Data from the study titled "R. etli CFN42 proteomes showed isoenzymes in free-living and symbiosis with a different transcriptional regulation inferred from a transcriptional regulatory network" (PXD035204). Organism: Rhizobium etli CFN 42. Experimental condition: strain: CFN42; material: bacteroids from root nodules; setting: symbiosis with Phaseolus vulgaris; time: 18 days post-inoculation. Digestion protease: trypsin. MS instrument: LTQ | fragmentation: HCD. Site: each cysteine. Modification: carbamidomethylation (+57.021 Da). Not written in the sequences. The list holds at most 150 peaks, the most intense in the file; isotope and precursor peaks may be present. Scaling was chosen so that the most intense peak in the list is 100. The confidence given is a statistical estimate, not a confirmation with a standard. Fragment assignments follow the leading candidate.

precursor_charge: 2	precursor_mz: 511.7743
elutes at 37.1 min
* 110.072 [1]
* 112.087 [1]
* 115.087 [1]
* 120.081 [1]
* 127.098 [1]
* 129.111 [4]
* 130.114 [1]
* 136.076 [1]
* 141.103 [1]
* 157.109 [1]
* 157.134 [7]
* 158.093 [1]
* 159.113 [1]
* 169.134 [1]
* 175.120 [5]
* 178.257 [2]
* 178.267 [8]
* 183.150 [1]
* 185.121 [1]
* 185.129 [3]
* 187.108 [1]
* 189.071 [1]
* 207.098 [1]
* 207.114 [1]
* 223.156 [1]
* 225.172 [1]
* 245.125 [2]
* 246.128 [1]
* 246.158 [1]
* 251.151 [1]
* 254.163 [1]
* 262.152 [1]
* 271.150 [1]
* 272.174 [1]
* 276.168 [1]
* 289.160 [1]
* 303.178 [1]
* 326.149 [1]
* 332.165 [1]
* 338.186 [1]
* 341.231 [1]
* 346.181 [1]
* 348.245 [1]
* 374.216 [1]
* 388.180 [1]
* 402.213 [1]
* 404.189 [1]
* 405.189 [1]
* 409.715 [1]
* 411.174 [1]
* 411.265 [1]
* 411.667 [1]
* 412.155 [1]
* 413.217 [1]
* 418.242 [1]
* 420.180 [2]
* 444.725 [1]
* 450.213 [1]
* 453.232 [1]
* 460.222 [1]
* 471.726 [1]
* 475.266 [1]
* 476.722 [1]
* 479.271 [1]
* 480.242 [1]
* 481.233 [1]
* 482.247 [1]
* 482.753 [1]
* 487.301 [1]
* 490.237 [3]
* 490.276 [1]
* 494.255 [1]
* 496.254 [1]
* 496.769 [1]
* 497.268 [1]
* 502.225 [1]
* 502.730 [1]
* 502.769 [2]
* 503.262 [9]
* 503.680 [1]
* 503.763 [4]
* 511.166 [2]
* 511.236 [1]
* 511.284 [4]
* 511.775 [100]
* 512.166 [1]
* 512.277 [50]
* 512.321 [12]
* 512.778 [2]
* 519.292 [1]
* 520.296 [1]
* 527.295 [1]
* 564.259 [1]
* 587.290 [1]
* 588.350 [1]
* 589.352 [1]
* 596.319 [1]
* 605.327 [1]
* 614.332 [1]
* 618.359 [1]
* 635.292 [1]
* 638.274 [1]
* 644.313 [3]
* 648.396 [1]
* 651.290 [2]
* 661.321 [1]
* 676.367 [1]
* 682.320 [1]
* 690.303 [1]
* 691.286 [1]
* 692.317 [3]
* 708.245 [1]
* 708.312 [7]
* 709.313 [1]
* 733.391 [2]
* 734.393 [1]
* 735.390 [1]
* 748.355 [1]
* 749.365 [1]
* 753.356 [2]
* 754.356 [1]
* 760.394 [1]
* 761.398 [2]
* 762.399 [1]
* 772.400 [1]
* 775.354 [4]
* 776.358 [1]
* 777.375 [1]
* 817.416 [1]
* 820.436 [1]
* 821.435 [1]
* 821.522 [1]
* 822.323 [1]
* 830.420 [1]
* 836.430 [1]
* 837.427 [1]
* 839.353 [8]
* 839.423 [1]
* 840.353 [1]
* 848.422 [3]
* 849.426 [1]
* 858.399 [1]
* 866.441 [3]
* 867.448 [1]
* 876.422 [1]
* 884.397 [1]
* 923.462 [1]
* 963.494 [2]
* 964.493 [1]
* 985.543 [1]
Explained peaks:
y(1)	175.120
y(2)	262.152
y(4)	496.254
y(6)	682.320
y(7)	753.356
y(8)	866.441
b(3)	341.231
b(5)	527.295
b(6)	614.332
b(7)	761.398
b(8)	848.422
y(1)-H2O	157.109
y(1)-NH3	158.093
y(2)-NH3	245.125
b(6)-H2O	596.319
b(8)-H2O	830.420
a(8)	820.436
precursor-H2O++	502.769
precursor-NH3++	503.262
precursor++	511.775
imm(R-NH3)	112.087
imm(F)	120.081
precursor-NH3++ M+1	503.763
precursor++ M+1	512.277
precursor++ M+2	512.778
y(7) M+1	754.356
b(7) M+1	762.399
a(8) M+1	821.435
b(8) M+1	849.426
y(8) M+1	867.448
Best match: RLAGESFSR
Est. probability: 99%
Modifications: none | Chemical formula: C43H71N15O14 | Monoisotopic mass: 1021.5305 Da | Mass error: +3.5 ppm | Backbone bonds with an ion: 7 of 8 | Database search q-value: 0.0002 | From protein: Hypothetical conserved protein (RHE_CH01447, Q2KA86) | Species: Rhizobium etli | Stretches of unproven order: G4-E5
Another precursor seems to contribute: ALMGSNM[+15.9949]QR/2 at m/z 512.24, with b(2) 185.129, y(2) 303.178, y(3) 450.213, b(5) 460.222, y(4) 564.259, y(5) 651.290, y(6) 708.312, y(7) 839.353